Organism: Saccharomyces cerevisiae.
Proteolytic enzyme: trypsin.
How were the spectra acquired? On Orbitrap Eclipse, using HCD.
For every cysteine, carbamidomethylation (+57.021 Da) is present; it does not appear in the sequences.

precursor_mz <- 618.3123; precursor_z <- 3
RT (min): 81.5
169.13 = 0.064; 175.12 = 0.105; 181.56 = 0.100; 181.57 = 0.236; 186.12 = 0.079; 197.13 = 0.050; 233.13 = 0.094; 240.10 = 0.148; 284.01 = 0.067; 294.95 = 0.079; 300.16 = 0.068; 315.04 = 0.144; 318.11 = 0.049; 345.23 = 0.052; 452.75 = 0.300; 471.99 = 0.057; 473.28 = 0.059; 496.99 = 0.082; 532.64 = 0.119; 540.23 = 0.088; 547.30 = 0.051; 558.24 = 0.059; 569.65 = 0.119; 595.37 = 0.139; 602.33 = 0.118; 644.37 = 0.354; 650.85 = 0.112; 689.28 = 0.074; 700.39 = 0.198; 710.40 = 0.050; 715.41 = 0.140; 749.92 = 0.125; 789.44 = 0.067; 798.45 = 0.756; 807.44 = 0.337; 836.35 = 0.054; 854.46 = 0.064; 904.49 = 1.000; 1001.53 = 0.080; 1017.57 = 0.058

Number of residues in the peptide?
The peptide has 15 residues.

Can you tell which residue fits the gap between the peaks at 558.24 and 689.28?
The residue matching the gap of 131.04 is methionine (M), residue mass 131.04.

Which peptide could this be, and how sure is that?
- EELGEMFLPYGK(+42.01)LER - 0.99

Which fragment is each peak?
904.49 is y7, 644.37 is y5, 807.44 is y6, 452.75 is y7 2+, 175.12 is y1, 540.23 is b5-H2O, 689.28 is b6, 300.16 is internal ELG, 558.24 is b5, 1017.57 is y8, 836.35 is b7, 318.11 is internal GEM

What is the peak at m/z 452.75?
The signal at m/z 452.75 is annotated y7 2+: the last 7 residues (PYGKLER), charge 2+.

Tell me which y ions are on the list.
y1, y5, y6, y7 and y8.